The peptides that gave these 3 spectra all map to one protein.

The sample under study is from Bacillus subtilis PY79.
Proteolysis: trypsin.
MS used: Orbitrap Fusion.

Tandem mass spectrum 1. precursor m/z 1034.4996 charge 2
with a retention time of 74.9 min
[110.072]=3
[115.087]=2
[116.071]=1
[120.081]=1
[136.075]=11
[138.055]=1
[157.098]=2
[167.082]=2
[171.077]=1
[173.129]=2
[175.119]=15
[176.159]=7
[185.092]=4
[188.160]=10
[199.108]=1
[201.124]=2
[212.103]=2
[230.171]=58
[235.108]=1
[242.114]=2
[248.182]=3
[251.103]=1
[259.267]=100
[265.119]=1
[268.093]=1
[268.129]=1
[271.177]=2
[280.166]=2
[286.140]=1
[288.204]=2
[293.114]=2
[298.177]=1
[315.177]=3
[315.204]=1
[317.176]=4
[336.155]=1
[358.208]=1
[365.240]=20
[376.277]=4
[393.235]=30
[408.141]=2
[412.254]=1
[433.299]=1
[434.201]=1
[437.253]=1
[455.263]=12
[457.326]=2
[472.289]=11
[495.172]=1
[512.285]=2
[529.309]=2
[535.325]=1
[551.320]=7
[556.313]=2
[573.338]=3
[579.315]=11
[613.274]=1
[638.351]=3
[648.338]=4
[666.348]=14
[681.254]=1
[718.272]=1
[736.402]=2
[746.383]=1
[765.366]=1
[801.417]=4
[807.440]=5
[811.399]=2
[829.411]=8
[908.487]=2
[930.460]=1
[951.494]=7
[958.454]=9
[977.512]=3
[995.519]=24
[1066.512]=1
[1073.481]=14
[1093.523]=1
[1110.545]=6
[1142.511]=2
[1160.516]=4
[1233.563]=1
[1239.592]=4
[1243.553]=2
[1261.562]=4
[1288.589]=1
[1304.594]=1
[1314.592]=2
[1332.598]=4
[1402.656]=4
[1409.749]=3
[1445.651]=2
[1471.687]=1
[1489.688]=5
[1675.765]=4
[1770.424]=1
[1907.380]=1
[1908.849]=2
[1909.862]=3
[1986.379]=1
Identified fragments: y1 +R 175.119 | y2 +I 288.204 | y4 +PS 472.289 | y5 +T 573.338 | y6 +Y 736.402 | y7 +A 807.440 | y8 +T 908.487 | y9 +S 995.519 | y10 +D 1110.545 | y11 +E 1239.592 | y12 +Y 1402.656 | y13 +S 1489.688 | y14 +W 1675.765 | b1 +(+229.16)-Y 393.235 | b2 +W 579.315 | b3 +S 666.348 | b4 +Y 829.411 | b5 +E 958.454 | b6 +D 1073.481 | b7 +S 1160.516 | b8 +T 1261.562 | b9 +A 1332.598 | y2-NH3 271.177 | y3-NH3 358.208 | y4-NH3 455.263 | y5-NH3 556.313 | y9-H2O 977.512 | y10-NH3 1093.523 | y13-H2O 1471.687 | b3-H2O 648.338 | b4-H2O 811.399 | b7-H2O 1142.511 | b8-H2O 1243.553 | b9-H2O 1314.592 | a1 365.240 | a2 551.320 | a3 638.351 | a4 801.417 | a5 930.460 | a8 1233.563 | internal PS-CO 157.098 | internal PS-H2O 167.082 | internal SI-CO 173.129 | internal PS 185.092 | internal TP 199.108 | internal SI 201.124 | internal AY 235.108 | internal SY 251.103 | internal YT 265.119 | internal TPS-H2O 268.129 | internal PSI-H2O 280.166 | internal TPS 286.140 | internal YE 293.114 | internal PSI 298.177 | internal TAY 336.155 | internal YED 408.141 | internal SYED 495.172 | immonium Y 136.075 | tag ion 230.171
Proposed peptide: (+229.16)-YWSYEDSTAYTPSIR (99%)

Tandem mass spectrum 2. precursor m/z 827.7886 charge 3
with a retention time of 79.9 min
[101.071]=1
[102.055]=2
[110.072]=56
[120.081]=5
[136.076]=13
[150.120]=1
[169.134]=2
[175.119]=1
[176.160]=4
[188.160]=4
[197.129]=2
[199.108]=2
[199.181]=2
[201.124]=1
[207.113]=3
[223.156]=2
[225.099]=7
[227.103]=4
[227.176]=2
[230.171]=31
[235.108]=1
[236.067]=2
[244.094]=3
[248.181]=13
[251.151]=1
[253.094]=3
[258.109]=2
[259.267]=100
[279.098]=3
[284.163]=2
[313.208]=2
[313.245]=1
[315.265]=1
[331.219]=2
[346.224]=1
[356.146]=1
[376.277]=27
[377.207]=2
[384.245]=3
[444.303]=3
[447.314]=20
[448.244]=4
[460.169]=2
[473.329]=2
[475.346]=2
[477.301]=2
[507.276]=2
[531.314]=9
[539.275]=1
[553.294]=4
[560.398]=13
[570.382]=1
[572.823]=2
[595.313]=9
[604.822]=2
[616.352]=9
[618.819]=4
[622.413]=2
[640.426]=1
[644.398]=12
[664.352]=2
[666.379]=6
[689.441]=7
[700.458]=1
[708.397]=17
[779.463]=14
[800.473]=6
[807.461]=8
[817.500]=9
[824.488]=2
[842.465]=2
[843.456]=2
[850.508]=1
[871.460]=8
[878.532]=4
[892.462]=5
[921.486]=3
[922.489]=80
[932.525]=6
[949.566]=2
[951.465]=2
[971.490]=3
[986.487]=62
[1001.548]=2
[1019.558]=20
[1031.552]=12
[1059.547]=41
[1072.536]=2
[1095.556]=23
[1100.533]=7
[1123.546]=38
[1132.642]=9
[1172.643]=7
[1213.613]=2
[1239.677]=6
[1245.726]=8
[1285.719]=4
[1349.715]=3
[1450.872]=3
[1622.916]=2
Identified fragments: y1 +K(+229.16) 376.277 | y2 +A 447.314 | y3 +I 560.398 | y4 +E 689.441 | y5 +Q 817.500 | y6 +D 932.525 | y7 +S 1019.558 | y8 +I 1132.642 | y9 +L 1245.726 | b1 +(+229.16)-M(+15.99) 377.207 | b2 +A 448.244 | b3 +F 595.313 | b4 +L 708.397 | b5 +Y 871.460 | b6 +D 986.487 | b7 +H 1123.546 | b8++ +I 618.819 | b9 +L 1349.715 | y5-NH3 800.473 | y7-H2O 1001.548 | b2-CH4SO 384.245 | b3-CH4SO 531.314 | b4-CH4SO 644.398 | b5-CH4SO 807.461 | b6-CH4SO 922.489 | b7-CH4SO 1059.547 | b9-CH4SO 1285.719 | a7 1095.556 | internal IL-CO 199.181 | internal IS 201.124 | internal HI-CO 223.156 | internal DH-CO 225.099 | internal IL 227.176 | internal DQ 244.094 | internal HI 251.151 | internal DH 253.094 | internal QE 258.109 | internal YD 279.098 | internal SDQE 460.169 | immonium Q 101.071 | immonium E 102.055 | immonium H 110.072 | immonium F 120.081 | immonium Y 136.076 | tag ion 230.171
Proposed peptide: (+229.16)-M(+15.99)AFLYDHILISDQEIAK(+229.16) (99%)

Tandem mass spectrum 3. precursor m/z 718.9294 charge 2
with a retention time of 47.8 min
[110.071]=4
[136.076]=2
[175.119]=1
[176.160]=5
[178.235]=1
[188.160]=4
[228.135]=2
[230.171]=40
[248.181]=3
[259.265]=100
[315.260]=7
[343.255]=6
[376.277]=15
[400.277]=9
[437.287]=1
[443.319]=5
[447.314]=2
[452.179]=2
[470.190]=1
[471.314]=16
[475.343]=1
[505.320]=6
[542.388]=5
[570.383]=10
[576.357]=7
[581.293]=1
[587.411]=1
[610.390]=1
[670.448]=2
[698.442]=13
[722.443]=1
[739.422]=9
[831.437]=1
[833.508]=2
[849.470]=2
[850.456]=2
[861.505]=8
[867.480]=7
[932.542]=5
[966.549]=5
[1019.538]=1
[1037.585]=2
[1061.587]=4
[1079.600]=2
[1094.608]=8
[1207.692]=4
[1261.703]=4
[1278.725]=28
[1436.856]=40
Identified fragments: y1 +K(+229.16) 376.277 | y2 +E 505.320 | y3 +A 576.357 | y4 +Y 739.422 | y5 +Q 867.480 | y6 +V 966.549 | y7 +A 1037.585 | y8 +G 1094.608 | b1 +(+229.16)-L 343.255 | b2 +G 400.277 | b3 +A 471.314 | b4 +V 570.383 | b5 +Q 698.442 | b6 +Y 861.505 | b7 +A 932.542 | b8 +E 1061.587 | y5-H2O 849.470 | y5-NH3 850.456 | a1 315.260 | a3 443.319 | a4 542.388 | a5 670.448 | a6 833.508 | parent 1436.856 | internal GAV 228.135 | immonium Y 136.076 | tag ion 230.171
Proposed peptide: (+229.16)-LGAVQYAEK(+229.16) (99%)

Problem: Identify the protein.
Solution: Uncharacterized protein YhbB (yhbB, O31589).

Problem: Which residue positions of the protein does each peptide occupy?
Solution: MAFLYDHILISDQEIAK (103-119), LGAVQYAEK (152-160), YWSYEDSTAYTPSIR (284-298).

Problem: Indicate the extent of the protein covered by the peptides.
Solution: That is 41 of 311 residues, so 13%.